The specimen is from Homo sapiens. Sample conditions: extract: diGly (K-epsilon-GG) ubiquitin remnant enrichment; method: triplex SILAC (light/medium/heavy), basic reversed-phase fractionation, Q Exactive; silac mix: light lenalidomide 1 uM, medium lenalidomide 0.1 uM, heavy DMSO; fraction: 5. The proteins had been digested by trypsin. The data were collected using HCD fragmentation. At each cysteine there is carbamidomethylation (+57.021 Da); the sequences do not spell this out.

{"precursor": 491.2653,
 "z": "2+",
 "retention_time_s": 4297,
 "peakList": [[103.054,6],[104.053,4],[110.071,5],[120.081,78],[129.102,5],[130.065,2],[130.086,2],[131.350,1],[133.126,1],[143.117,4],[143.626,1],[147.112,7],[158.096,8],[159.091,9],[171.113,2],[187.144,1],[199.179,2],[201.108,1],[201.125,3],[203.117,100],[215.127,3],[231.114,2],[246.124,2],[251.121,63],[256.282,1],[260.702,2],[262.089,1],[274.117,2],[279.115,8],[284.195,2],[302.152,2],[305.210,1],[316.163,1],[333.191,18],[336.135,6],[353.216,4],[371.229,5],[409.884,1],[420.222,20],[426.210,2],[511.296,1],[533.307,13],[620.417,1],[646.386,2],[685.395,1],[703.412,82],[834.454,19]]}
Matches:
* FMGILSWK [near certain]
PTMs: none
Monoisotopic mass: 980.5154 Da
Bond coverage: 7 of 7
Protein: Probable phospholipid-transporting ATPase IM (ATP8B4, Q8TF62)
Location: 211-218
Taxon: Homo sapiens
Precursor neutral mass: 980.516 Da
Assignments: 104.053 (immonium M), 120.081 (immonium F), 129.102 (y1-18), 130.086 (y1-17), 143.117 (int GI-28), 147.112 (y1), 159.091 (immonium W), 171.113 (int GI), 201.125 (int LS), 246.124 (int SW-28), 251.121 (a2), 274.117 (int SW), 279.115 (b2), 284.195 (int GIL), 302.152 (int MGI), 316.163 (y2-17), 333.191 (y2), 336.135 (b3), 371.229 (int GILS), 420.222 (y3), 533.307 (y4), 646.386 (y5), 685.395 (y6-18), 703.412 (y6), 834.454 (y7)